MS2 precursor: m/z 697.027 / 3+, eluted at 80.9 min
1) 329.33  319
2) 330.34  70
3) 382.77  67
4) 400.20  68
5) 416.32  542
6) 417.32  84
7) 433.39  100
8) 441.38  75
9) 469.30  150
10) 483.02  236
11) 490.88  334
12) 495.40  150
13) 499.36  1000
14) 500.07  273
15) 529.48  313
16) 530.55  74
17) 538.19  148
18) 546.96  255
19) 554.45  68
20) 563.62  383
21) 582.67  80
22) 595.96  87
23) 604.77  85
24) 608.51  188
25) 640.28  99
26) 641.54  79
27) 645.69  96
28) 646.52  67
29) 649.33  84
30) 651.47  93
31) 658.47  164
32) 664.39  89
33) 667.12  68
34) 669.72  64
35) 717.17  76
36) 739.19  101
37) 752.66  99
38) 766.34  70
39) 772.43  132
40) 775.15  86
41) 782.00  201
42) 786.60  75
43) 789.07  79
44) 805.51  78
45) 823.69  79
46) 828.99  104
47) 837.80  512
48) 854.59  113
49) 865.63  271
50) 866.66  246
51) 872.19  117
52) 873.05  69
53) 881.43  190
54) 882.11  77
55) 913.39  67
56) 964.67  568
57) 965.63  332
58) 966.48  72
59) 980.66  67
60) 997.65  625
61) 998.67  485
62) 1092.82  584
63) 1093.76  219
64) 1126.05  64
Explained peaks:
y3 329.33
y4 416.32
y4 isotope 417.32
b8++ 433.39
b9++ 483.02
y9++ 499.36
y5 529.48
y5 isotope 530.55
b10++ 546.96
y10-H2O++ 554.45
y10++ 563.62
y17+++ 649.33
y12++ 669.72
y7 786.60
b15++ 837.80
b8 865.63
b16-H2O++ 872.19
b16++ 881.43
b9 964.67
b9 isotope 965.63
y9-NH3 980.66
y9 997.65
y9 isotope 998.67
b10 1092.82
b10 isotope 1093.76
Ranked matches:
1) SGELHDLLVQPNEQISPGR - 0.99
Modifications: none; Molecular formula: C89H145N27O31; Theoretical neutral mass: 2088.0600 Da; Backbone bonds with an ion: 9 of 18; Protein: PRC-barrel domain-containing protein (FQA18_03100, A0A558GE89); Protein positions: 34-52; Species: Haloferax volcanii; Observed mass: 2088.059 Da; Order taken from the database: S1-G2, E3-L7, P11-N12, E13-Q14, P17-R19

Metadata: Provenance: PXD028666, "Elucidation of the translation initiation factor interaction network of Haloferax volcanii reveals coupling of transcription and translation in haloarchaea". Sample: Haloferax volcanii. The sample: material: cytoplasmic extract, nickel affinity eluate; extract: His6-tag co-affinity isolation, tryptic digest. The protease here was trypsin. Spectra from LTQ Orbitrap Velos, fragmentation method CID. MS2 resolution: low (0.5 m/z tolerance).